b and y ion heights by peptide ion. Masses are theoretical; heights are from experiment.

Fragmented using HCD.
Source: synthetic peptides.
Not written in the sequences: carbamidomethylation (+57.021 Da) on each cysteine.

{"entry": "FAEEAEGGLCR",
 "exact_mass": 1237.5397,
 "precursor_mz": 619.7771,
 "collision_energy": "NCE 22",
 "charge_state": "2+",
 "Mz": [175.119, 219.113, 335.150, 348.155, 381.682, 446.203, 448.234, 477.198, 505.255, 510.724, 546.243, 548.235, 562.277, 677.278, 691.319, 734.299, 762.356, 791.321, 891.399, 904.405, 1020.441, 1064.435, 1091.479],
 "relInt": [1000, 6498, 1600, 3701, 200, 100, 800, 3999, 2400, 4399, 1100, 3300, 9999, 3100, 8598, 800, 7597, 300, 4899, 600, 5698, 500, 1100],
 "ion": ["y1", "b2", "y2", "b3", "y7^2", "y8^2", "y3", "b4", "y4", "y9^2", "y10^2", "b5", "y5", "b6", "y6", "b7", "y7", "b8", "y8", "b9", "y9", "b10", "y10"]}

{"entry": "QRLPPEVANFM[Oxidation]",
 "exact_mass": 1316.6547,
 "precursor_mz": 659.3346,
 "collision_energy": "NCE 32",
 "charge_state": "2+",
 "Mz": [166.053, 285.167, 313.122, 361.203, 398.251, 410.737, 427.165, 446.256, 495.304, 498.202, 503.277, 576.812, 597.270, 721.399, 820.468, 823.365, 891.505, 920.418, 1005.548, 1033.502, 1152.616],
 "relInt": [9198, 2700, 9999, 800, 3000, 2800, 1500, 1700, 700, 700, 800, 1100, 300, 8998, 4699, 400, 4799, 1500, 6801, 200, 1100],
 "ion": ["y1", "b2", "y2", "b6^2", "b3", "b7^2", "y3", "b8^2", "b4", "y4", "b9^2", "b10^2", "y5", "b6", "b7", "y7", "b8", "y8", "b9", "y9", "b10"]}

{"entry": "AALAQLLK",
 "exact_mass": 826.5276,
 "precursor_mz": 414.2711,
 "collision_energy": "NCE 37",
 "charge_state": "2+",
 "Mz": [143.081, 147.113, 256.166, 260.197, 327.203, 373.281, 501.340, 572.377, 685.461, 756.498],
 "relInt": [8749, 7997, 2749, 9247, 250, 6498, 2749, 9999, 2250, 500],
 "ion": ["b2", "y1", "b3", "y2", "b4", "y3", "y4", "y5", "y6", "y7"]}

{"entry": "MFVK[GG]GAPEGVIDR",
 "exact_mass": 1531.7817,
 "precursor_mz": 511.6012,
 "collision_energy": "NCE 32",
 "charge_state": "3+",
 "Mz": [175.119, 279.116, 290.146, 374.694, 378.185, 393.211, 403.230, 423.221, 428.730, 502.298, 559.320, 578.309, 620.322, 627.844, 677.344, 688.362, 701.378, 748.381, 785.415, 856.452, 913.474, 1031.498, 1155.612],
 "relInt": [2500, 3200, 800, 100, 400, 6000, 4099, 100, 100, 1000, 9999, 1800, 200, 800, 200, 4699, 200, 1400, 7699, 800, 4599, 200, 400],
 "ion": ["y1", "b2", "y2", "b6^2", "b3", "y7^2", "y3", "b7^2", "y8^2", "y4", "y5", "y10^2", "b4", "y11^2", "b5", "y6", "y12^2", "b6", "y7", "y8", "y9", "b9", "y10"]}

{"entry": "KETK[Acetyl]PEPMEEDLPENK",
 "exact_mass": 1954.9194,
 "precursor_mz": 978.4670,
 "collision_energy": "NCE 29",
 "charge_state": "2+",
 "Mz": [147.113, 258.145, 261.156, 359.193, 390.198, 487.251, 529.298, 600.335, 626.351, 678.803, 714.322, 715.362, 755.393, 799.374, 844.405, 973.447, 1112.529, 1201.541, 1241.572, 1330.583, 1356.599, 1427.636, 1469.683, 1597.741, 1695.778, 1698.789],
 "relInt": [200, 600, 3899, 700, 400, 9999, 4799, 3899, 200, 300, 700, 600, 3100, 900, 800, 300, 800, 3798, 300, 400, 3300, 8300, 4599, 200, 300, 300],
 "ion": ["y1", "b2", "y2", "b3", "y3", "y4", "b4", "y5", "b5", "b11^2", "y12^2", "y6", "b6", "y13^2", "y7", "y8", "b9", "y10", "b10", "y11", "b11", "y12", "b12", "y13", "b14", "y14"]}